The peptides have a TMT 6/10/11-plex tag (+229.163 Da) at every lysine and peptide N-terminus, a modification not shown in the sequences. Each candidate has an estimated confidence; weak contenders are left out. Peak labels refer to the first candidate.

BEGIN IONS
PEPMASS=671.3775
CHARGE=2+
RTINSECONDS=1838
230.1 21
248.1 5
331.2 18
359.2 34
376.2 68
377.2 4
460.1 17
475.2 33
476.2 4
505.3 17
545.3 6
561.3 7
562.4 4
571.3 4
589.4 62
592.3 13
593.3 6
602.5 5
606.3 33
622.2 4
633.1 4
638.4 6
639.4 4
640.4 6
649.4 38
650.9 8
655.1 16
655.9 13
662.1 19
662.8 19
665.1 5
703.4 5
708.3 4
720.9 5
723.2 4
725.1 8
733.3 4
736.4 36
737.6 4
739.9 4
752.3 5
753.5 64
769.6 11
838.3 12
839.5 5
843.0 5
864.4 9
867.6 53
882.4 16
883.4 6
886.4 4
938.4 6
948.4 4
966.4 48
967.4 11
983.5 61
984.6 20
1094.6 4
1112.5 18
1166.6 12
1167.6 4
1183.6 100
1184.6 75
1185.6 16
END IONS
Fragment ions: 331.2 (a1) | 359.2 (b1) | 376.2 (y1) | 460.1 (b2) | 475.2 (y2) | 476.2 (y2 13C) | 561.3 (a3) | 571.3 (b3-H2O) | 589.4 (b3) | 606.3 (y3) | 662.1 (p-H2O(2+)) | 708.3 (a4) | 736.4 (b4) | 753.5 (y4) | 864.4 (y5-H2O) | 867.6 (b5) | 882.4 (y5) | 883.4 (y5 13C) | 938.4 (a6) | 948.4 (b6-H2O) | 966.4 (b6) | 967.4 (b6 13C) | 983.5 (y6) | 984.6 (y6 13C)
Ranked matches:
  ETEFMVK (confidence 0.99)
Modified residues: only the fixed ones
Molecular formula: C55[13C]8H102N10[15N]2O17S
Monoisotopic mass: 1340.7416 Da
Precursor error: -0.8 ppm
Bonds covered: 6 of 6
Species: Homo sapiens
Observed mass: 1340.740 Da

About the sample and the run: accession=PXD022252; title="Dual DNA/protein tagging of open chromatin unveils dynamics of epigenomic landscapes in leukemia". The sample comes from Homo sapiens. The sample: material: nuclear lysate; extract: streptavidin enrichment of biotin-tagged chromatin proteins. Proteins were digested with trypsin. Fragmentation: CID; instrument: LTQ Orbitrap. The fragment scans are low resolution (about ±0.5 m/z).